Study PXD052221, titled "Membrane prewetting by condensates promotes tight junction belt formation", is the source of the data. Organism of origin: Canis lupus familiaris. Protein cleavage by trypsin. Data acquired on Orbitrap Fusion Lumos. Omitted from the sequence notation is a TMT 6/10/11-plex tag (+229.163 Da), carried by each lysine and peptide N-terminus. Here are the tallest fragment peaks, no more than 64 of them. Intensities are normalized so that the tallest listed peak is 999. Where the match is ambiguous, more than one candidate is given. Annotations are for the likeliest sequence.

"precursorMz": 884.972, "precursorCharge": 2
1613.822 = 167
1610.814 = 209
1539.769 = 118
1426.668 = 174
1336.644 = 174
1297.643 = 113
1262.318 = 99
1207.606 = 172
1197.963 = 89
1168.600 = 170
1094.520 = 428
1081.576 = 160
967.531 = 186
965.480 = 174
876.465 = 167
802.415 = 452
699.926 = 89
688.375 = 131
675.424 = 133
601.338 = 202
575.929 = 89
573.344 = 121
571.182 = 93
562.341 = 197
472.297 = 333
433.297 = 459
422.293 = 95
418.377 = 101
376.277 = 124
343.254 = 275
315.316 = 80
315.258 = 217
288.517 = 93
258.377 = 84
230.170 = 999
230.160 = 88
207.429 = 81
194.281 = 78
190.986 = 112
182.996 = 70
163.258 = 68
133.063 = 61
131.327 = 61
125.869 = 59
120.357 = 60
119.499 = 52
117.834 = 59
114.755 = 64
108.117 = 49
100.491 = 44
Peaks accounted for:
230.170,whole tag
433.297,y2
802.415,b5
1094.520,b7
472.297,b2
343.254,b1
315.258,a1
601.338,b3
562.341,y3
967.531,y6
965.480,b6
1336.644,b9
1207.606,b8
1168.600,y8
876.465,parent-NH3(2+)
1081.576,y7
675.424,y4
688.375,b4
376.277,y1
573.344,a3
1297.643,y9
Peptide: LEESNYELEGK (0.99)
Mods: only the fixed ones
Elemental formula: C72[13C]8H127N15[15N]2O27
Calculated mass: 1767.9296 Da
Explained intensity: 68%
Backbone bonds with an ion: 10 of 10
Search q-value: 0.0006
Neutral mass: 1767.929 Da
Peptide ends: one end was not made by the enzyme
Order taken from the database: none